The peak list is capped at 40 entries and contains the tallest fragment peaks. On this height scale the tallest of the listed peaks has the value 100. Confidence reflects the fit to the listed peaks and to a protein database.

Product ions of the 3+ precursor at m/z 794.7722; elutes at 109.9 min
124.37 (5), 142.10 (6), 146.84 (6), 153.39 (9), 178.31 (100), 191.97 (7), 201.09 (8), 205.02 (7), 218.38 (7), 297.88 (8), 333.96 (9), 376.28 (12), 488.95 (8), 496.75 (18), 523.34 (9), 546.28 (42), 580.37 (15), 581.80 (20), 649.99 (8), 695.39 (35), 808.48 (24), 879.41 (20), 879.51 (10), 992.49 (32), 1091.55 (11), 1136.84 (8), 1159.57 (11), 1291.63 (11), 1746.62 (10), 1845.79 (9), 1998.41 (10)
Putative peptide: [TMT6plex]-FDGNSELVAELVALN[Deamidated]GFK[TMT6plex]
Est. probability: 0.99
Mods: a TMT 6/10/11-plex tag on the N-terminus, deamidation on N15 and a TMT 6/10/11-plex tag on K18 | Molecular formula: C103[13C]8H174N22[15N]2O33 | Monoisotopic mass: 2381.2884 Da | Error: +2.7 ppm | Measured neutral mass: 2381.295 Da | Stretches of unproven order: F1-E6, A9-E10, L11-V12
Ions assigned: 695.39 is y4, 992.49 is b7, 808.48 is y5, 879.41 is b6, 580.37 is y3, 376.28 is y1, 1091.55 is b8, 1291.63 is b10, 879.51 is y6, 523.34 is y2

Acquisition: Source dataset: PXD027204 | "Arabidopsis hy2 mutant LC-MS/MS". Species of origin: Arabidopsis thaliana. Seedlings lysed in urea/SDS buffer, FASP digestion, TMT6 labelling, offline pre-fractionation on Ultimate 3000, nano-LC-MS/MS on Orbitrap Fusion Lumos with EASY-nLC; Proteome Discoverer 2.1 and Scaffold Q+. Recorded for this sample: strain: Col-4; material: seedlings; genotype: wild type; medium: half-strength Murashige and Skoog, 1% sucrose, agar; fraction: 5. The protein sample was treated with trypsin for digestion. The instrument was Orbitrap Fusion Lumos, and the fragmentation method was HCD.